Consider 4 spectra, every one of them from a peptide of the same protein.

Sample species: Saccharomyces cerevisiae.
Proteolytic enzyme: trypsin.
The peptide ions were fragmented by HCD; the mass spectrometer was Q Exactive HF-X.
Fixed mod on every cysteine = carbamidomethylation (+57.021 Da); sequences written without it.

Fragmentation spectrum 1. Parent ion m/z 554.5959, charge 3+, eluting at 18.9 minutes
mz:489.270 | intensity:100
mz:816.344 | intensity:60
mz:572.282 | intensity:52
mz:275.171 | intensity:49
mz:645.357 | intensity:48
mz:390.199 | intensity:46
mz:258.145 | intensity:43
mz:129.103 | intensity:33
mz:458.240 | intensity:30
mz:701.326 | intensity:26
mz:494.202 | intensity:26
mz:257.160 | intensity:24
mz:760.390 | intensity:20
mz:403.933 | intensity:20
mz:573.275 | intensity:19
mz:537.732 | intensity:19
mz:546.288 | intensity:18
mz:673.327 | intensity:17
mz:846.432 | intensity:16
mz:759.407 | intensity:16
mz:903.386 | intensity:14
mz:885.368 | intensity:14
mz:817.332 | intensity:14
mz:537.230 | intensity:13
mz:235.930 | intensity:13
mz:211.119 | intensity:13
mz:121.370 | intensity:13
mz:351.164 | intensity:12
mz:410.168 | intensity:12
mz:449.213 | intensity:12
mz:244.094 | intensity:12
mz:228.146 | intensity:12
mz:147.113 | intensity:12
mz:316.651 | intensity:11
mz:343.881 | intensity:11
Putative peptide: ARTENEDSNGVVDQK - very strong, 99%
Fragment annotation:
mz:489.270 | intensity:100 | ion:y4
mz:816.344 | intensity:60 | ion:b7
mz:572.282 | intensity:52 | ion:b5
mz:275.171 | intensity:49 | ion:y2
mz:645.357 | intensity:48 | ion:y6
mz:390.199 | intensity:46 | ion:y3
mz:258.145 | intensity:43 | ion:y2-NH3
mz:129.103 | intensity:33 | ion:y1-H2O
mz:458.240 | intensity:30 | ion:b4
mz:701.326 | intensity:26 | ion:b6
mz:494.202 | intensity:26 | ion:?
mz:257.160 | intensity:24 | ion:y2-H2O
mz:760.390 | intensity:20 | ion:?
mz:403.933 | intensity:20 | ion:?
mz:573.275 | intensity:19 | ion:?
mz:537.732 | intensity:19 | ion:b10²⁺
mz:546.288 | intensity:18 | ion:?
mz:673.327 | intensity:17 | ion:a6
mz:846.432 | intensity:16 | ion:y8
mz:759.407 | intensity:16 | ion:y7
mz:903.386 | intensity:14 | ion:b8
mz:885.368 | intensity:14 | ion:b8-H2O
mz:817.332 | intensity:14 | ion:?
mz:537.230 | intensity:13 | ion:?
mz:235.930 | intensity:13 | ion:?
mz:211.119 | intensity:13 | ion:b2-NH3
mz:121.370 | intensity:13 | ion:?
mz:351.164 | intensity:12 | ion:b6²⁺
mz:410.168 | intensity:12 | ion:?
mz:449.213 | intensity:12 | ion:?
mz:244.094 | intensity:12 | ion:internal-EN
mz:228.146 | intensity:12 | ion:b2
mz:147.113 | intensity:12 | ion:y1
mz:316.651 | intensity:11 | ion:?
mz:343.881 | intensity:11 | ion:?

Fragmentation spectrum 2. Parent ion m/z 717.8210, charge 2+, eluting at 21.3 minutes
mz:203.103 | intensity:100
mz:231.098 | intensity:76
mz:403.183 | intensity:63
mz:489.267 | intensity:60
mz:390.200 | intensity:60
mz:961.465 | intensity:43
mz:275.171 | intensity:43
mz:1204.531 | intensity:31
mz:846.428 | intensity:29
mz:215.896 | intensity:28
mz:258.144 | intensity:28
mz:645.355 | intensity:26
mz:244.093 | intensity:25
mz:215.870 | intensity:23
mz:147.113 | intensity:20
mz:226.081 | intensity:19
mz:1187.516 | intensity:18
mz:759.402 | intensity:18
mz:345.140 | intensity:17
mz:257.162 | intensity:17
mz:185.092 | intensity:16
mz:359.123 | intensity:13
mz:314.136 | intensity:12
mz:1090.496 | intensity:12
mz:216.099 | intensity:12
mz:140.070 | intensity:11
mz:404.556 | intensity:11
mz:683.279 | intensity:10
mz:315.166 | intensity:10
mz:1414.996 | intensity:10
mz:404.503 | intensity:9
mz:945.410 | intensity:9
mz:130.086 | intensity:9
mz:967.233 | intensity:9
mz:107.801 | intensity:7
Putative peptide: TENEDSNGVVDQK - very strong, 99%
Fragment annotation:
mz:203.103 | intensity:100 | ion:a2
mz:231.098 | intensity:76 | ion:b2
mz:403.183 | intensity:63 | ion:?
mz:489.267 | intensity:60 | ion:y4
mz:390.200 | intensity:60 | ion:y3
mz:961.465 | intensity:43 | ion:y9
mz:275.171 | intensity:43 | ion:y2
mz:1204.531 | intensity:31 | ion:y11
mz:846.428 | intensity:29 | ion:y8
mz:215.896 | intensity:28 | ion:?
mz:258.144 | intensity:28 | ion:y2-NH3
mz:645.355 | intensity:26 | ion:y6
mz:244.093 | intensity:25 | ion:internal-EN
mz:215.870 | intensity:23 | ion:?
mz:147.113 | intensity:20 | ion:y1
mz:226.081 | intensity:19 | ion:internal-EN-H2O
mz:1187.516 | intensity:18 | ion:y11-NH3
mz:759.402 | intensity:18 | ion:y7
mz:345.140 | intensity:17 | ion:b3
mz:257.162 | intensity:17 | ion:y2-H2O
mz:185.092 | intensity:16 | ion:?
mz:359.123 | intensity:13 | ion:?
mz:314.136 | intensity:12 | ion:?
mz:1090.496 | intensity:12 | ion:y10
mz:216.099 | intensity:12 | ion:internal-EN-CO
mz:140.070 | intensity:11 | ion:?
mz:404.556 | intensity:11 | ion:?
mz:683.279 | intensity:10 | ion:?
mz:315.166 | intensity:10 | ion:?
mz:1414.996 | intensity:10 | ion:?
mz:404.503 | intensity:9 | ion:?
mz:945.410 | intensity:9 | ion:?
mz:130.086 | intensity:9 | ion:y1-NH3
mz:967.233 | intensity:9 | ion:?
mz:107.801 | intensity:7 | ion:?

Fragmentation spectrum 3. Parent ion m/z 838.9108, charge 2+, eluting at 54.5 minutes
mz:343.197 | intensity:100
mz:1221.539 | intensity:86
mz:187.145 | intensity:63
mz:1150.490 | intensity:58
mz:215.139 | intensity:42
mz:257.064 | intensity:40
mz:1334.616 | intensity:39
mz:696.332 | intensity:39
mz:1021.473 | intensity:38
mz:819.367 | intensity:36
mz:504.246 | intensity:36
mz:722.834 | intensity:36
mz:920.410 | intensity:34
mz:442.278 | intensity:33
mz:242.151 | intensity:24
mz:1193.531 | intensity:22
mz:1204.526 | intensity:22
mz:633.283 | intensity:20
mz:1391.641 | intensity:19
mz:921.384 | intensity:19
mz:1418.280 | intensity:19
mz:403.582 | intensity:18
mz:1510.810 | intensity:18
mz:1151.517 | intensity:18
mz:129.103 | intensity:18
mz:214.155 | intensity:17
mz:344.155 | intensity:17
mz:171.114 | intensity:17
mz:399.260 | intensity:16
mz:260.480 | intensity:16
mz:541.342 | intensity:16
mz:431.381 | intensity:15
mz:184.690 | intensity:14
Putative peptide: TLQIAETTWENNEK - very strong, 99%
Fragment annotation:
mz:343.197 | intensity:100 | ion:b3
mz:1221.539 | intensity:86 | ion:y10
mz:187.145 | intensity:63 | ion:a2
mz:1150.490 | intensity:58 | ion:y9
mz:215.139 | intensity:42 | ion:b2
mz:257.064 | intensity:40 | ion:?
mz:1334.616 | intensity:39 | ion:y11
mz:696.332 | intensity:39 | ion:?
mz:1021.473 | intensity:38 | ion:y8
mz:819.367 | intensity:36 | ion:y6
mz:504.246 | intensity:36 | ion:y4
mz:722.834 | intensity:36 | ion:y12-H2O²⁺
mz:920.410 | intensity:34 | ion:y7
mz:442.278 | intensity:33 | ion:?
mz:242.151 | intensity:24 | ion:internal-LQ
mz:1193.531 | intensity:22 | ion:?
mz:1204.526 | intensity:22 | ion:y10-NH3
mz:633.283 | intensity:20 | ion:y5
mz:1391.641 | intensity:19 | ion:?
mz:921.384 | intensity:19 | ion:?
mz:1418.280 | intensity:19 | ion:?
mz:403.582 | intensity:18 | ion:?
mz:1510.810 | intensity:18 | ion:?
mz:1151.517 | intensity:18 | ion:?
mz:129.103 | intensity:18 | ion:y1-H2O
mz:214.155 | intensity:17 | ion:internal-LQ-CO
mz:344.155 | intensity:17 | ion:?
mz:171.114 | intensity:17 | ion:?
mz:399.260 | intensity:16 | ion:?
mz:260.480 | intensity:16 | ion:?
mz:541.342 | intensity:16 | ion:?
mz:431.381 | intensity:15 | ion:?
mz:184.690 | intensity:14 | ion:?

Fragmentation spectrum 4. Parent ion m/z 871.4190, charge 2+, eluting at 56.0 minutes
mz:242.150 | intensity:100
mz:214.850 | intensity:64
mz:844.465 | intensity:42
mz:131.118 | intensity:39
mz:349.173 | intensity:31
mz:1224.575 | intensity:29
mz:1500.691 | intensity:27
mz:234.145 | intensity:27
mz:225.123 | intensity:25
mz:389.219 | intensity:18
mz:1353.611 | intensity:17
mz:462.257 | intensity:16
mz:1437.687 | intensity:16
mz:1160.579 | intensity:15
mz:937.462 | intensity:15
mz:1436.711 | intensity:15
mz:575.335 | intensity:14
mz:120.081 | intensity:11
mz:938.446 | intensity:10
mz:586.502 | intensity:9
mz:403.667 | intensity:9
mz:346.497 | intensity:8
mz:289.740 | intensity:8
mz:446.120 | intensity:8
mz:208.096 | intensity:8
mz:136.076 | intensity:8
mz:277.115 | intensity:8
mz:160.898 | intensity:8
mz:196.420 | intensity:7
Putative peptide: IQFEGTENTM[Oxidation]LIDSK - very strong, 99%
Fragment annotation:
mz:242.150 | intensity:100 | ion:b2
mz:214.850 | intensity:64 | ion:?
mz:844.465 | intensity:42 | ion:?
mz:131.118 | intensity:39 | ion:?
mz:349.173 | intensity:31 | ion:y3
mz:1224.575 | intensity:29 | ion:y11
mz:1500.691 | intensity:27 | ion:y13
mz:234.145 | intensity:27 | ion:y2
mz:225.123 | intensity:25 | ion:b2-NH3
mz:389.219 | intensity:18 | ion:b3
mz:1353.611 | intensity:17 | ion:y12
mz:462.257 | intensity:16 | ion:y4
mz:1437.687 | intensity:16 | ion:?
mz:1160.579 | intensity:15 | ion:y11-CH4SO
mz:937.462 | intensity:15 | ion:y8
mz:1436.711 | intensity:15 | ion:?
mz:575.335 | intensity:14 | ion:y5
mz:120.081 | intensity:11 | ion:F immonium
mz:938.446 | intensity:10 | ion:?
mz:586.502 | intensity:9 | ion:?
mz:403.667 | intensity:9 | ion:?
mz:346.497 | intensity:8 | ion:?
mz:289.740 | intensity:8 | ion:?
mz:446.120 | intensity:8 | ion:?
mz:208.096 | intensity:8 | ion:?
mz:136.076 | intensity:8 | ion:?
mz:277.115 | intensity:8 | ion:?
mz:160.898 | intensity:8 | ion:?
mz:196.420 | intensity:7 | ion:?

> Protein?
MutS protein homolog 4 (MSH4, P40965).

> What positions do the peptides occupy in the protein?
TLQIAETTWENNEK (54-67), IQFEGTENTMLIDSK (256-270), ARTENEDSNGVVDQK (820-834), TENEDSNGVVDQK (822-834).

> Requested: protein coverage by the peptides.
Out of 878 residues, 44; that is 5%.